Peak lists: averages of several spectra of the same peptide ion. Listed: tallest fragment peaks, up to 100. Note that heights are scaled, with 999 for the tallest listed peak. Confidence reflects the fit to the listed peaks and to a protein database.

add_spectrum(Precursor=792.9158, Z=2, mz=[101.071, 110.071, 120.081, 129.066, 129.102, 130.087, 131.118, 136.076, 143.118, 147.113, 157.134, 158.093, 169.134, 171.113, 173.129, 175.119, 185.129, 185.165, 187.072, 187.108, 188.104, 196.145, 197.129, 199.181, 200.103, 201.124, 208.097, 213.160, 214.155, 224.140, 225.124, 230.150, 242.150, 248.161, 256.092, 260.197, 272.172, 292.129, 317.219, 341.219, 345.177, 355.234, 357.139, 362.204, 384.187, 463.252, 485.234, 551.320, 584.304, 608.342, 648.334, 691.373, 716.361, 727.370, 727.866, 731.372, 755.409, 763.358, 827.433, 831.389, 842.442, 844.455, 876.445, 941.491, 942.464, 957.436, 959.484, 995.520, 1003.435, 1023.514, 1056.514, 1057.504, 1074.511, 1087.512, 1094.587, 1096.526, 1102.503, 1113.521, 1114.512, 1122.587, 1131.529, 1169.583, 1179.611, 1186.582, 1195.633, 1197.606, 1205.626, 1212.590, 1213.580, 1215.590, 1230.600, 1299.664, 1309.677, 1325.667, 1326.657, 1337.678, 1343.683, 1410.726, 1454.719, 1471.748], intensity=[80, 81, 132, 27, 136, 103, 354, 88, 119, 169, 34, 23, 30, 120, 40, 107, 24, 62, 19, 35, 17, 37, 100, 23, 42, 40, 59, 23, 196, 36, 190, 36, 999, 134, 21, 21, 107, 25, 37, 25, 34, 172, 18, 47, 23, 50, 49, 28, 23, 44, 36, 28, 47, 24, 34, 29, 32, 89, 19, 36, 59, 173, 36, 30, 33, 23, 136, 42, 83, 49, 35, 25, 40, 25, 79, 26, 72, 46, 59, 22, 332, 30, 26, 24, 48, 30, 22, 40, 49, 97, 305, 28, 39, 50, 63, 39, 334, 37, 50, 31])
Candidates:
1) IQLVGDDLFVTNTK with a sodium ion in place of a proton (+21.982 Da) (unlocalised) (0.99)
Protein match: Enolase (eno, P0A6P9) | Organism: Escherichia coli
Fragment matches: 101.071: Q immonium; 120.081: F immonium; 129.102: y1-H2O; 130.087: y1-NH3; 147.113: y1; 173.129: internal VT-CO; 185.165: internal LV-CO; 201.124: internal VT; 213.160: internal LV; 214.155: a2; 224.140: b2-H2O; 225.124: b2-NH3; 230.150: y2-H2O; 242.150: b2; 248.161: y2; 341.219: internal QLV; 345.177: y3-NH3; 355.234: b3; 362.204: y3; 463.252: y4; 608.342: b6-H2O; 691.373: y6-H2O; 727.370: y13-H2O^2; 727.866: y13-NH3^2; 763.358: b7; 876.445: b8; 942.464: y8-NH3; 959.484: y8; 995.520: a9; 1023.514: b9; 1074.511: y9; 1094.587: a10; 1113.521: y10-H2O; 1114.512: y10-NH3; 1122.587: b10; 1131.529: y10; 1205.626: b11-H2O; 1212.590: y11-H2O; 1213.580: y11-NH3; 1230.600: y11; 1309.677: a12; 1325.667: y12-H2O; 1326.657: y12-NH3; 1337.678: b12; 1343.683: y12; 1454.719: y13-NH3; 1471.748: y13

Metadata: Biological source: Escherichia coli. Precursors were fragmented using HCD.